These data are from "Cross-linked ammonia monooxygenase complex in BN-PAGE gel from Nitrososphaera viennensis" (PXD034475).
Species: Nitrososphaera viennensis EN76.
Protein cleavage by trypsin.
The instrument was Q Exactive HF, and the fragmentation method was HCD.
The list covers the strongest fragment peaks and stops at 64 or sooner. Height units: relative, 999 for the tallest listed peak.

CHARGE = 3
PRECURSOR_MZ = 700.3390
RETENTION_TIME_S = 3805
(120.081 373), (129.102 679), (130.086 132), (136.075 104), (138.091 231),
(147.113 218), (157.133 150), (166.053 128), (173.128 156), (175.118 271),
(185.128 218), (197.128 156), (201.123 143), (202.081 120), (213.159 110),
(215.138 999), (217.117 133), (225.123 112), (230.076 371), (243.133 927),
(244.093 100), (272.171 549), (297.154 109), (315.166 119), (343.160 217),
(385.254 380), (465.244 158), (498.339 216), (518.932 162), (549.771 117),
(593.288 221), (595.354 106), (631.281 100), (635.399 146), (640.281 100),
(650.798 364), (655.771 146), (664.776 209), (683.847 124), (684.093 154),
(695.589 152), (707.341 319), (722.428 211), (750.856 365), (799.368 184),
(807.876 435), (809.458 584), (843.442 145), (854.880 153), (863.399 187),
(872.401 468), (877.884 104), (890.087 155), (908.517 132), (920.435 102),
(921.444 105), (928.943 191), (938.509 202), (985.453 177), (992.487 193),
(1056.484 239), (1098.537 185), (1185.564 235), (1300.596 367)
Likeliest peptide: ELIENSLDSC[+57.0215]ESSHILPR 99%
Modified residues: carbamidomethylation on C10
Chemical formula: C87H143N25O33S
Theoretical neutral mass: 2098.0001 Da
Share of listed intensity explained: 60%
Cleavages seen: 16 of 17
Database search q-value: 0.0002
Source protein: Type 2 DNA topoisomerase 6 subunit B (top6B, A0A060HNR0)
Order taken from the database: E1-L2
Peak labels: 173.128 is int. SL-CO; 175.118 is y1; 201.123 is int. SL; 202.081 is int. NS; 215.138 is a2; 225.123 is b2-H2O; 243.133 is b2; 244.093 is int. EN; 272.171 is y2; 297.154 is int. NSL-H2O; 315.166 is int. NSL; 385.254 is y3; 498.339 is y4; 549.771 is y9^2; 593.288 is y10^2; 635.399 is y5; 650.798 is y11^2; 707.341 is y12^2; 722.428 is y6; 750.856 is y13^2; 799.368 is y14-NH3^2; 807.876 is y14^2; 809.458 is y7; 863.399 is y15-H2O^2; 872.401 is y15^2; 920.435 is y16-NH3^2; 928.943 is y16^2; 938.509 is y8; 1098.537 is y9; 1185.564 is y10; 1300.596 is y11